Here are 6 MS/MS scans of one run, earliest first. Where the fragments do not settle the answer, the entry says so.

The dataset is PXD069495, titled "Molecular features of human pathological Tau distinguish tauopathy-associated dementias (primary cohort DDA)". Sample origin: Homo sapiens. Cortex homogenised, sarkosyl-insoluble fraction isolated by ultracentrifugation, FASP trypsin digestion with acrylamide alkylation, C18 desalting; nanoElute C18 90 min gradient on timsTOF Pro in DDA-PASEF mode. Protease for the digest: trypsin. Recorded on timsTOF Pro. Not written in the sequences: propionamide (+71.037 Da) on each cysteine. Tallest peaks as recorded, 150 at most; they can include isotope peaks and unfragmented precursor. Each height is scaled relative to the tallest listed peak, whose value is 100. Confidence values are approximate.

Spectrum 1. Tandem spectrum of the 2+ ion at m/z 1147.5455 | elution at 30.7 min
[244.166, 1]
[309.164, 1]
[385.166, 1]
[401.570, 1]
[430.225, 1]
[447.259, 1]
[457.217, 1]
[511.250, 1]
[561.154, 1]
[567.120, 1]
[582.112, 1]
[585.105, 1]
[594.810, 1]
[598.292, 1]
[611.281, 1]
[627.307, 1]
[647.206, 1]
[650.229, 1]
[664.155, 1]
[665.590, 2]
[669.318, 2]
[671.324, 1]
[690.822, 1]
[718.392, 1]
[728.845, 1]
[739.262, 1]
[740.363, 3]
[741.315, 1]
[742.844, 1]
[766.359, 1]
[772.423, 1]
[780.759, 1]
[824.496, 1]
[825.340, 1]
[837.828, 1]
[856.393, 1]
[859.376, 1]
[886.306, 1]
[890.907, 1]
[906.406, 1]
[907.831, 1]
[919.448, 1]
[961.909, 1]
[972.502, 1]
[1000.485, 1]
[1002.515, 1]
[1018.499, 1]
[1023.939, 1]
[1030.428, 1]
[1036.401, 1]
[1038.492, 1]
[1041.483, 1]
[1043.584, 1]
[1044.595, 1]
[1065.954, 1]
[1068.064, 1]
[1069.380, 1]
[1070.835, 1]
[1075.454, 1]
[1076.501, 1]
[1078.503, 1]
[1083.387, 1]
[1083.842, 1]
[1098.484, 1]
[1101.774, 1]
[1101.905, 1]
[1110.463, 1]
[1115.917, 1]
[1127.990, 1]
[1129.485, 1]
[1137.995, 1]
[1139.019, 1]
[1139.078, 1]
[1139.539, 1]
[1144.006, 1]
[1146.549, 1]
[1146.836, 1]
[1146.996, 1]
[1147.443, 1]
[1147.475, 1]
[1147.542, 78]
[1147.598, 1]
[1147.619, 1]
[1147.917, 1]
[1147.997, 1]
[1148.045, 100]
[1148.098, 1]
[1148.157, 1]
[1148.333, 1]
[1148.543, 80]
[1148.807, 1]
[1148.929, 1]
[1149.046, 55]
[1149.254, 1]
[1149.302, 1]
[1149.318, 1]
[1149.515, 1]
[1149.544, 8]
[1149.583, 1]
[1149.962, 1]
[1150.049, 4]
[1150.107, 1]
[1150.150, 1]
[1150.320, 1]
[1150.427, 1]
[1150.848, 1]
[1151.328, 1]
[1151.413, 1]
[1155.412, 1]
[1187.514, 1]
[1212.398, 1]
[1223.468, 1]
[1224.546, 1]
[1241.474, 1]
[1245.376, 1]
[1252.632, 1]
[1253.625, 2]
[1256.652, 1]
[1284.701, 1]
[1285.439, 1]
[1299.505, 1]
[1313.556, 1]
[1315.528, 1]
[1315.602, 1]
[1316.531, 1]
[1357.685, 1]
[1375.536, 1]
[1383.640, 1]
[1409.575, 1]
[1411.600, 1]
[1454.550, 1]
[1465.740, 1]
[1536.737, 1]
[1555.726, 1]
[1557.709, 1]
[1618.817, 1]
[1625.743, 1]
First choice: not identified
Observed mass: 2293.076 Da

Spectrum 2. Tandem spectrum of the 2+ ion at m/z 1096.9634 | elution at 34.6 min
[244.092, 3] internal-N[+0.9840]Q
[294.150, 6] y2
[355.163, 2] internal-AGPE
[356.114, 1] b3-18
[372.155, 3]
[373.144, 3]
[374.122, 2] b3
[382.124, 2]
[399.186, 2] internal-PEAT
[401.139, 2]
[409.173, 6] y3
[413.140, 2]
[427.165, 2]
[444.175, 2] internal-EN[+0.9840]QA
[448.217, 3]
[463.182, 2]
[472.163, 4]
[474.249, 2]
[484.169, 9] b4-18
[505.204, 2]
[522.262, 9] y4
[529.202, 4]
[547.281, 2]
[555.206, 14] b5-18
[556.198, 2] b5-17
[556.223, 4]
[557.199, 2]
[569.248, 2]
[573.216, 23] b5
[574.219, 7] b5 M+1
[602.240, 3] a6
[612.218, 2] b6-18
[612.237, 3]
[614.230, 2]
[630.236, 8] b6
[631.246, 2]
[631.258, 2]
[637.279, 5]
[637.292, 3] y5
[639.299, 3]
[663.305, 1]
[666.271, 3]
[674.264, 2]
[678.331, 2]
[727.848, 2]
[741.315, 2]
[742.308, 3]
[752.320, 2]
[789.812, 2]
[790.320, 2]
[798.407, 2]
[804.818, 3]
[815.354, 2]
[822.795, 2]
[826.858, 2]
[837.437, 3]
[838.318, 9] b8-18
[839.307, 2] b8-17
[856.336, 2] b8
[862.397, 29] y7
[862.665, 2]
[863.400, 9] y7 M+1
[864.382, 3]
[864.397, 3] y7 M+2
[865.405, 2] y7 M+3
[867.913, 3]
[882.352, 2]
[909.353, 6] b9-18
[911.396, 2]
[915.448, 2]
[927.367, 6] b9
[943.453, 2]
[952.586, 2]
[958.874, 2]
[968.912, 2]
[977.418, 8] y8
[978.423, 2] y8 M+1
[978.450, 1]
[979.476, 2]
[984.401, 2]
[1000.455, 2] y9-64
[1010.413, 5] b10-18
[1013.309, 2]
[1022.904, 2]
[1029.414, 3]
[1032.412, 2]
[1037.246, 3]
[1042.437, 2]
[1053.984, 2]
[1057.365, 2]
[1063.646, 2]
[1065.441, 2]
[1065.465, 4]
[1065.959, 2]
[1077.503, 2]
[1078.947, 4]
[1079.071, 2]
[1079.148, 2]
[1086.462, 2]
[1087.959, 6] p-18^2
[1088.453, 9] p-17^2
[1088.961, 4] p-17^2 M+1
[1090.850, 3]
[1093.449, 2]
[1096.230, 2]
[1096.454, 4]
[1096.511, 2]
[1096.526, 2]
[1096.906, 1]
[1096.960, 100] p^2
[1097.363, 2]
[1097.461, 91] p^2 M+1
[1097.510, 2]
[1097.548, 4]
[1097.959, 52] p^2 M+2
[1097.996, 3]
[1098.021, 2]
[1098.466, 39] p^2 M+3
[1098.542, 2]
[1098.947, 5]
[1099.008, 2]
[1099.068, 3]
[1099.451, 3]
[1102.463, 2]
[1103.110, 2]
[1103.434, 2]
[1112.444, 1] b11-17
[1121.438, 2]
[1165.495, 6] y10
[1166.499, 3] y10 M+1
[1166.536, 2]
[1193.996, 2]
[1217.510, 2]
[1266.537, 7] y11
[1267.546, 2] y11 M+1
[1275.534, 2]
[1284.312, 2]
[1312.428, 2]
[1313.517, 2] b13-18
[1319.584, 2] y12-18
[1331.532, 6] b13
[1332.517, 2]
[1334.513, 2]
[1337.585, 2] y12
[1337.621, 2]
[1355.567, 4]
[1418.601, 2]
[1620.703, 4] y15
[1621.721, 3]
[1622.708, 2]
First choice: EEN[+0.9840]QAGPEATTSDPQDLDM[+15.9949]K (95%)
PTMs: deamidation on N3 and oxidation on M19
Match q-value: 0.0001
Protein: Paralemmin-1 (PALM, O75781)
Observed mass: 2191.912 Da

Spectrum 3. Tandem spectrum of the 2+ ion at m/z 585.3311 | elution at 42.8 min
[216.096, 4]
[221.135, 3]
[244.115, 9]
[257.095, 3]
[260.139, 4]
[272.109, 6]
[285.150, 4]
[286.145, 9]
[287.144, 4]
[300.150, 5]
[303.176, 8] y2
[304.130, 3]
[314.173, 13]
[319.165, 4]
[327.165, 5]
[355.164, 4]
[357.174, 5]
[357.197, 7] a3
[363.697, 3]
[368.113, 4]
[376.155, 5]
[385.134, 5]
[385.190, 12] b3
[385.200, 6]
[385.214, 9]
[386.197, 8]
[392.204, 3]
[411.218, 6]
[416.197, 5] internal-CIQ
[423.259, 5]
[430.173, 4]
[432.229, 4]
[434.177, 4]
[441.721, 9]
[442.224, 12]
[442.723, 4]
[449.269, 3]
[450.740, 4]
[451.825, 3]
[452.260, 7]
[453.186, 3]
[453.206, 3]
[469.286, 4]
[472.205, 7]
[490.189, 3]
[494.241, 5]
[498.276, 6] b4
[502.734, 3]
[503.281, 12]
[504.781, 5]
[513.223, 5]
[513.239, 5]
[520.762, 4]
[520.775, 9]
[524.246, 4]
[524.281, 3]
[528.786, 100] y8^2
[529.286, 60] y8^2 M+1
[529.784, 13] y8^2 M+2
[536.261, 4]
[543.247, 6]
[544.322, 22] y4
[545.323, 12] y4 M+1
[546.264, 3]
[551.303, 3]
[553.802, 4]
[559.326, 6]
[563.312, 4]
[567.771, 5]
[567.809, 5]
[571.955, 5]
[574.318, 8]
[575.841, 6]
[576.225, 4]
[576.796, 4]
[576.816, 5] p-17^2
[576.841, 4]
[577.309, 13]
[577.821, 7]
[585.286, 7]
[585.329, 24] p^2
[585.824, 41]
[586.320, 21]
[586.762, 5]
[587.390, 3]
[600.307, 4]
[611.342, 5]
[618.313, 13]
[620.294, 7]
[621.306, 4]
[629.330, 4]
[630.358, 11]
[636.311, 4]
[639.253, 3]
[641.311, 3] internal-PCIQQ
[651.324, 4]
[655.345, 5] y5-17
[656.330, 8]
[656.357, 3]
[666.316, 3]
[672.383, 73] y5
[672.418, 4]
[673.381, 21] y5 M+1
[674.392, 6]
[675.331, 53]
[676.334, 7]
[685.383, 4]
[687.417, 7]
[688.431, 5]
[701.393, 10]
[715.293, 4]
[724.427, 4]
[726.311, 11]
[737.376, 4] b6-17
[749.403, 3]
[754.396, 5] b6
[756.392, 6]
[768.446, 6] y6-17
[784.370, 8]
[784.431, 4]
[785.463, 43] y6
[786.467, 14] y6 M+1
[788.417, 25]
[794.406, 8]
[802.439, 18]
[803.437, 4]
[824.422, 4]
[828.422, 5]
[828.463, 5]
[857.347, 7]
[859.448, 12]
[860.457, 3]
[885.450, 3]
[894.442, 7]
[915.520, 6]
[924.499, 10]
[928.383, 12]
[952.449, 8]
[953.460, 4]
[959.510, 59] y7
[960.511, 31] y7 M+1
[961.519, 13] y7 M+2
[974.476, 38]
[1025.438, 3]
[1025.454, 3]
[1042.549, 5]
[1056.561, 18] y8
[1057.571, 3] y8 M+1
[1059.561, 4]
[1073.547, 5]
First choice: LPCIQQIQR (99%)
PTMs: only the fixed ones
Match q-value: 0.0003
Protein: Flotillin-1 (FLOT1, O75955)
Observed mass: 1168.648 Da
Cleavage: one end was not made by the enzyme

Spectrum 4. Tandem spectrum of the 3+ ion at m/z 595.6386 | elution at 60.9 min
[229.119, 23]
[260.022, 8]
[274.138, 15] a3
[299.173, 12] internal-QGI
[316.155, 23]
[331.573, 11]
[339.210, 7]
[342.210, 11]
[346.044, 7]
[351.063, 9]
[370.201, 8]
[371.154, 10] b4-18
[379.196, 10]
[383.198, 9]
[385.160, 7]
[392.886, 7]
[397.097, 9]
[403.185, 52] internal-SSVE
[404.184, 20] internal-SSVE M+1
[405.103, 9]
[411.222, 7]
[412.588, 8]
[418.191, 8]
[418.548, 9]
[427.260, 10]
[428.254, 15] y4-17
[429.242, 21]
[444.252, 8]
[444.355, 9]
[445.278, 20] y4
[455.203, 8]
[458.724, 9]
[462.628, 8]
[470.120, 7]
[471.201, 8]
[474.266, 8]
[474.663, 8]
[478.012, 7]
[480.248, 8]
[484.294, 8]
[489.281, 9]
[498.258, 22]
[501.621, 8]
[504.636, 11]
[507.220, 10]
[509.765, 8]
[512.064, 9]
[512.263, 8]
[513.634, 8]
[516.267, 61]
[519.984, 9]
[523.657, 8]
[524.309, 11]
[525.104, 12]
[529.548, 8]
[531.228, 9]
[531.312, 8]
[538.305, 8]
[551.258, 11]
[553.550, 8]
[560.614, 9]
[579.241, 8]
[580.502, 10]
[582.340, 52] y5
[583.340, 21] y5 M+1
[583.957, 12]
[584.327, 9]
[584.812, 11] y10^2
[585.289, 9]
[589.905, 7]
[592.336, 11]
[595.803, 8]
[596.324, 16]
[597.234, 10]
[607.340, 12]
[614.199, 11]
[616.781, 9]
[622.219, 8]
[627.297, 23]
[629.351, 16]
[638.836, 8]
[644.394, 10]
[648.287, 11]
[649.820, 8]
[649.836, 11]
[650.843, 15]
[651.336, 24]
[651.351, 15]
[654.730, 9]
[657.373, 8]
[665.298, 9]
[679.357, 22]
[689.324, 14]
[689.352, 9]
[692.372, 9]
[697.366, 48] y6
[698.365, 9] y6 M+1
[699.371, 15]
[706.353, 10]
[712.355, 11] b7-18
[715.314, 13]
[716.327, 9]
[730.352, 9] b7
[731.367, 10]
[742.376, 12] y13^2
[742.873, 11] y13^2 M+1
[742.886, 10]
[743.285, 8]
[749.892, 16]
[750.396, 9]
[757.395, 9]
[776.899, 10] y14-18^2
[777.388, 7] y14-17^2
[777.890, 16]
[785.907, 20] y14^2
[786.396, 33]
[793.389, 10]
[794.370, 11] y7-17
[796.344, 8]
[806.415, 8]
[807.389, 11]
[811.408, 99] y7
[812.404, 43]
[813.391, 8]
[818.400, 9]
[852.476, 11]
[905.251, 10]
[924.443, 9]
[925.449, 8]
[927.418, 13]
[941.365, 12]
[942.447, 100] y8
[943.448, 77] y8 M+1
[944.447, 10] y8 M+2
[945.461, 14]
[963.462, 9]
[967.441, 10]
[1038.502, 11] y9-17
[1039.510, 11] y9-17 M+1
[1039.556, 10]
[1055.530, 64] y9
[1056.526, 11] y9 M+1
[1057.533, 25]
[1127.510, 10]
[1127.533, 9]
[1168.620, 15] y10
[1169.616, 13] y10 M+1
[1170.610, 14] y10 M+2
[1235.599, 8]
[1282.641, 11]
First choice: DVSSVELLMNN[+0.9840]HQGIK (95%); alternatively DVSSVELLMN[+0.9840]NHQGIK (5%)
PTMs: deamidation on N11
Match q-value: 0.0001
Protein: Spectrin beta chain, non-erythrocytic 1 (SPTBN1, Q01082)
Observed mass: 1783.894 Da

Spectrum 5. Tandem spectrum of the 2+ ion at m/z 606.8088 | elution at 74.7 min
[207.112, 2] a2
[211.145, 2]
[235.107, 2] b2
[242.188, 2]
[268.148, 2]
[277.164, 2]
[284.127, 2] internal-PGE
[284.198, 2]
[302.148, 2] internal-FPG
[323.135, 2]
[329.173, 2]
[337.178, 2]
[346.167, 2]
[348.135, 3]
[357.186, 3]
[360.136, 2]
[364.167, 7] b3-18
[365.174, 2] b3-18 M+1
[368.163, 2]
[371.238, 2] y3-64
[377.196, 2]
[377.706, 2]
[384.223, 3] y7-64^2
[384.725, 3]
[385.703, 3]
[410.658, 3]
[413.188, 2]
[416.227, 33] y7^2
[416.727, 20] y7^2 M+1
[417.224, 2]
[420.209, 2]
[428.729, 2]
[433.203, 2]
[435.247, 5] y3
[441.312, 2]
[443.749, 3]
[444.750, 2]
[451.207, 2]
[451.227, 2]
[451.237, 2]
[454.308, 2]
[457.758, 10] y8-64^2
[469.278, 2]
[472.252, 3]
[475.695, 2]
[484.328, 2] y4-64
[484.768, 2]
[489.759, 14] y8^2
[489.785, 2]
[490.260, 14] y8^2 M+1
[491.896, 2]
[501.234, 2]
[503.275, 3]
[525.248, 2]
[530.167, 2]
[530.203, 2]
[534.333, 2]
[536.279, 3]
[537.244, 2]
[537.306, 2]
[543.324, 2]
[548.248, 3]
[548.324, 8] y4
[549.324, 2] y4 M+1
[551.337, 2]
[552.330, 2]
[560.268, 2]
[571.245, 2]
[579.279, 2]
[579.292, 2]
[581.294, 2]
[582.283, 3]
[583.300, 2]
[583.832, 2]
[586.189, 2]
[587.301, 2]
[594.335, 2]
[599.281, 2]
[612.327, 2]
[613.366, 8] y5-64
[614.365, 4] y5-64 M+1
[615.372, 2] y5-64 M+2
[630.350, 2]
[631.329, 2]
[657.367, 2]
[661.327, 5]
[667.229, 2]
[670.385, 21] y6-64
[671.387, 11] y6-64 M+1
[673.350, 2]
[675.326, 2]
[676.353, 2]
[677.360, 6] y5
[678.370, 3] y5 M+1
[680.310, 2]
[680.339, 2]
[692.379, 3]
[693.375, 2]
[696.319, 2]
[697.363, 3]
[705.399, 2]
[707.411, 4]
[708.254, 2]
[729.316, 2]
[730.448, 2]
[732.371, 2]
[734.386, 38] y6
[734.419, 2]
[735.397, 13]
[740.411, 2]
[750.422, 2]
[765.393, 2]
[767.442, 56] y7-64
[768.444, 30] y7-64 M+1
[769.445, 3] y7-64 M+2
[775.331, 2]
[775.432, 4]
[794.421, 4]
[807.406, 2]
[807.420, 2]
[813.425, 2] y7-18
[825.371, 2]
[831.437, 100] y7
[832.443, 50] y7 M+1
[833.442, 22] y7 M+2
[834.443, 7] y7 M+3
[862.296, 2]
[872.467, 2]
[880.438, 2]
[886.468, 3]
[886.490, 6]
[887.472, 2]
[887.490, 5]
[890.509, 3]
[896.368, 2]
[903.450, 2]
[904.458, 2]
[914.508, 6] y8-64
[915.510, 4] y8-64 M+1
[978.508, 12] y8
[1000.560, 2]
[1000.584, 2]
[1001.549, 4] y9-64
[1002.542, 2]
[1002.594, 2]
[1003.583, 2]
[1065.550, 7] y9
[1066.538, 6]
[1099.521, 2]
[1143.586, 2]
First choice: FSFPGELLM[+15.9949]R (99%)
PTMs: oxidation on M9
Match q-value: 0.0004
Observed mass: 1211.603 Da
Cleavage: one end was not made by the enzyme

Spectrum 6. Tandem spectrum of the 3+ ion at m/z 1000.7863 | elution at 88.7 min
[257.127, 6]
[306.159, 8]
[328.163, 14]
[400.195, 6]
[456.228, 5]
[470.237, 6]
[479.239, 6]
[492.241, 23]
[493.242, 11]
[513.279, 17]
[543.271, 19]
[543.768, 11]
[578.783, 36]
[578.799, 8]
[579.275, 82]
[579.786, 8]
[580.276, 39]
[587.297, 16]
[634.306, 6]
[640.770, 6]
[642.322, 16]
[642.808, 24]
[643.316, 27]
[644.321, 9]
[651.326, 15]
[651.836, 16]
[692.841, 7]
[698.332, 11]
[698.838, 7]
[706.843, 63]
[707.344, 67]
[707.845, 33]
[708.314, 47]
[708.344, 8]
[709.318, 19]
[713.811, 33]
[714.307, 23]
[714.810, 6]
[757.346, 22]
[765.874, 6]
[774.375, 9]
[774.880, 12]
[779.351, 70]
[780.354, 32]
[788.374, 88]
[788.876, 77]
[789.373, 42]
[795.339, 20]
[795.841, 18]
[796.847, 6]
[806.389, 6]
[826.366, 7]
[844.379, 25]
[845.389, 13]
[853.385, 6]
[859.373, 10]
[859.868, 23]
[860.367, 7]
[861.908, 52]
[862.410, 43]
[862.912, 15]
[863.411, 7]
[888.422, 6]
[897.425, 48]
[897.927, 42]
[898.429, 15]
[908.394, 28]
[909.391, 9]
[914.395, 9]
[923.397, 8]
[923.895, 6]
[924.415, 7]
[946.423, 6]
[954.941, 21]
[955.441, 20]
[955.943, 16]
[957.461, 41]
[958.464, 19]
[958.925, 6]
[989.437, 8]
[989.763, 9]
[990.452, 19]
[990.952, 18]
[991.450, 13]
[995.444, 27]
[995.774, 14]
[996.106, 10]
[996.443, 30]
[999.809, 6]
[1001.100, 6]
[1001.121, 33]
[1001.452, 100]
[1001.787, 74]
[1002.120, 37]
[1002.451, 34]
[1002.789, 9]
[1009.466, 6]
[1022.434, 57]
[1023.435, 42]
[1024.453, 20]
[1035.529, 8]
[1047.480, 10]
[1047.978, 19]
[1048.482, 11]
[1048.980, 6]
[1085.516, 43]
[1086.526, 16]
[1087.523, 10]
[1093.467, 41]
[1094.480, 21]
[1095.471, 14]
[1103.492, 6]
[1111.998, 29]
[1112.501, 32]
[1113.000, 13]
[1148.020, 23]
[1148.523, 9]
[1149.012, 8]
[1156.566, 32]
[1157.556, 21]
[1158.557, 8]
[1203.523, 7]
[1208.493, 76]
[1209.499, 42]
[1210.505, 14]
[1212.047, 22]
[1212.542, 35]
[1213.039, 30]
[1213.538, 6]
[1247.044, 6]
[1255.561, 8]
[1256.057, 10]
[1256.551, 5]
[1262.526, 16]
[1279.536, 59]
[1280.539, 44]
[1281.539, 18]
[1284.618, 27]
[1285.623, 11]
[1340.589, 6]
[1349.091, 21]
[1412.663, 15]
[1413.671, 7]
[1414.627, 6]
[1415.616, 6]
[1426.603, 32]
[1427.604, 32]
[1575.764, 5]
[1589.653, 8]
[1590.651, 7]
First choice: no peptide assigned
Observed mass: 2999.337 Da